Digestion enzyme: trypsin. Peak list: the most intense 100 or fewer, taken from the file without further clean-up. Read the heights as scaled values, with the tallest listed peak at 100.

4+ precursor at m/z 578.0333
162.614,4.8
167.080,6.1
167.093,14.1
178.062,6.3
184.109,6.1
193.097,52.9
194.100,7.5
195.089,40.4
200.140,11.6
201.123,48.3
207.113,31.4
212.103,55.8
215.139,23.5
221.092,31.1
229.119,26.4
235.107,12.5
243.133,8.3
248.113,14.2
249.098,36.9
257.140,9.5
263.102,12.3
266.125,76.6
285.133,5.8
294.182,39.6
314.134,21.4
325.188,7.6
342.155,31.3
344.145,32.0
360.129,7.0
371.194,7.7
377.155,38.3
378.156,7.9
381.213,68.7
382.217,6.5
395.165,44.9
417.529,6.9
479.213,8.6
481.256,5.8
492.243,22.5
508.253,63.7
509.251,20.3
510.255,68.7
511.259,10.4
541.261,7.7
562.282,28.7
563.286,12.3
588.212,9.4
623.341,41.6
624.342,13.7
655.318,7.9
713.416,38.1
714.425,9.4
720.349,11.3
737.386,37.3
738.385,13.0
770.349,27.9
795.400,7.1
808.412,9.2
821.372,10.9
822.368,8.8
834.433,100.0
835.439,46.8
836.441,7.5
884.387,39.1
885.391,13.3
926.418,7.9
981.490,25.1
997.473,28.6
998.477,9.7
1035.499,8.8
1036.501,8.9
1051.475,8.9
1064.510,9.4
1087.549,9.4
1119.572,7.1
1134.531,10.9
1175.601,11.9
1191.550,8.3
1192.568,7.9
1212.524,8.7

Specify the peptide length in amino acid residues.
The peptide is 19 residues long.

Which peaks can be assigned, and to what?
[(167.09, "internal HG-CO"), (184.11, "internal PN-CO"), (195.09, "internal HG"), (207.11, "internal SF-CO"), (212.10, "internal PN"), (215.14, "internal EI-CO"), (235.11, "internal SF"), (243.13, "internal EI"), (248.11, "b2-H2O"), (249.10, "b2-NH3"), (257.14, "internal HF-CO"), (263.10, "internal FD"), (266.13, "b2"), (285.13, "internal HF"), (294.18, "y2"), (325.19, "internal PNI"), (342.16, "internal GHF"), (371.19, "internal QEI"), (377.16, "b3-H2O"), (378.16, "b3-H2O isotope"), (381.21, "y3"), (382.22, "y3 isotope"), (395.17, "b3"), (479.21, "internal HGHF"), (492.24, "y4-H2O"), (508.25, "b4"), (510.26, "y4"), (511.26, "y4 isotope"), (541.26, "internal PNIES"), (623.34, "y5"), (624.34, "y5 isotope"), (655.32, "b5"), (720.35, "y6-NH3"), (737.39, "y6"), (738.39, "y6 isotope"), (770.35, "b6"), (834.43, "y7"), (835.44, "y7 isotope"), (836.44, "y7 2nd isotope"), (884.39, "b7"), (885.39, "b7 isotope"), (981.49, "y8"), (997.47, "b8"), (998.48, "b8 isotope"), (1134.53, "b9"), (1175.60, "y10"), (1191.55, "b10")]

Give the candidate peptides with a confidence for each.
#1 HQEIFDNLHGHFPNIESFK	99%